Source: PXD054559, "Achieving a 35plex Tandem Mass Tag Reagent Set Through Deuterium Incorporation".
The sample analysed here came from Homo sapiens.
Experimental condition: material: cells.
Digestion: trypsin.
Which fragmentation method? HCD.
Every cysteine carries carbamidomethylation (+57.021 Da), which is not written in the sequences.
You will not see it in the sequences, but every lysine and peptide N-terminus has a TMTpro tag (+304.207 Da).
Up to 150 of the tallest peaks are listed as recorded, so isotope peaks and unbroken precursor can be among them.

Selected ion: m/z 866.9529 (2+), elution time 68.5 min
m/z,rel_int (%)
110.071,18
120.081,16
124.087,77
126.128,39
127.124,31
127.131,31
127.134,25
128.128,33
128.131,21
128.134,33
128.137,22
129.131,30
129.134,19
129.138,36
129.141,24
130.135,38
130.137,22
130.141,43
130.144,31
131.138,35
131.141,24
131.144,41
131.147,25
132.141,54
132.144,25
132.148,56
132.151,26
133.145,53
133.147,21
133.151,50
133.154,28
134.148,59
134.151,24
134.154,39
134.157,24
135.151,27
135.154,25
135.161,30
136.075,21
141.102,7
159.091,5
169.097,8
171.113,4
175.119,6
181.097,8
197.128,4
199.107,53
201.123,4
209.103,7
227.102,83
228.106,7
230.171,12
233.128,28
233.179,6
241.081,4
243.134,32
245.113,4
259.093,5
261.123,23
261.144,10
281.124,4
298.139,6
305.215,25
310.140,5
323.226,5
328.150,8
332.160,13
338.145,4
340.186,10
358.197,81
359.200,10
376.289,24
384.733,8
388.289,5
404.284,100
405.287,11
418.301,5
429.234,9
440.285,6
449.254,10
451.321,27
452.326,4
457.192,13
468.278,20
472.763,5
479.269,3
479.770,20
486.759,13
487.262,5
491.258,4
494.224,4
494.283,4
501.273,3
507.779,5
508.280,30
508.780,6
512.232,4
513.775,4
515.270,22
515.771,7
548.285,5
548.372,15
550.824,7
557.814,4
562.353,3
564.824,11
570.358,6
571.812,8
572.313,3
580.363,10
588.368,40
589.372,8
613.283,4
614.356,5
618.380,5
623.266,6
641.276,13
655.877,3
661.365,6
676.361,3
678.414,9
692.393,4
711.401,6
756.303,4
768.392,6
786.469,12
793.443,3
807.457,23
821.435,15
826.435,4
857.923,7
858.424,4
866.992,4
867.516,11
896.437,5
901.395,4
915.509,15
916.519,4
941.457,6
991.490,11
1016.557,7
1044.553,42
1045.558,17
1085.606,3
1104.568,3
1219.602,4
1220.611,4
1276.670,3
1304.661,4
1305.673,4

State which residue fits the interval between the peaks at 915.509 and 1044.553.
Taking the difference yields 129.044, in agreement with glutamate (E), residue mass 129.043.

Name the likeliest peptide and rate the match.
VPSPTEEPYAPEL (99%)

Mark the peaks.
  261.144 y2
  358.197 y3
  429.234 y4
  404.284 b1
  588.368 b3
  786.469 b5
  915.509 b6
  1044.553 b7
  1304.661 b9
  243.134 y2-H2O
  340.186 y3-H2O
  570.358 b3-H2O
  376.289 a1
  1016.557 a7
  1276.670 a9
  298.139 internal APE
  310.140 internal PTE-H2O
  328.150 internal PTE
  332.160 internal PYA
  457.192 internal PTEE
  512.232 internal PSPTE
  641.276 internal PSPTEE
  136.075 immonium Y
  305.215 intact tag
  126.128 tag reporter
  127.124 tag reporter
  127.131 tag reporter
  127.134 tag reporter
  128.128 tag reporter
  128.131 tag reporter
  128.134 tag reporter
  128.137 tag reporter
  129.131 tag reporter
  129.134 tag reporter
  129.138 tag reporter
  129.141 tag reporter
  130.135 tag reporter
  130.137 tag reporter
  130.141 tag reporter
  130.144 tag reporter
  131.138 tag reporter
  131.141 tag reporter
  131.144 tag reporter
  131.147 tag reporter
  132.141 tag reporter
  132.144 tag reporter
  132.148 tag reporter
  132.151 tag reporter
  133.145 tag reporter
  133.147 tag reporter
  133.151 tag reporter
  133.154 tag reporter
  134.148 tag reporter
  134.151 tag reporter
  134.154 tag reporter
  134.157 tag reporter
  135.151 tag reporter
  135.154 tag reporter
  135.161 tag reporter
  359.200 y3 iso1
  405.287 b1 iso1
  589.372 b3 iso1
  916.519 b6 iso1
  1045.558 b7 iso1
  1305.673 b9 iso1

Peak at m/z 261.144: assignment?
The peak at m/z 261.144 belongs to y2, i.e. the last 2 residues (EL), charge 1+.

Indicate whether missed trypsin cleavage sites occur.
There are none.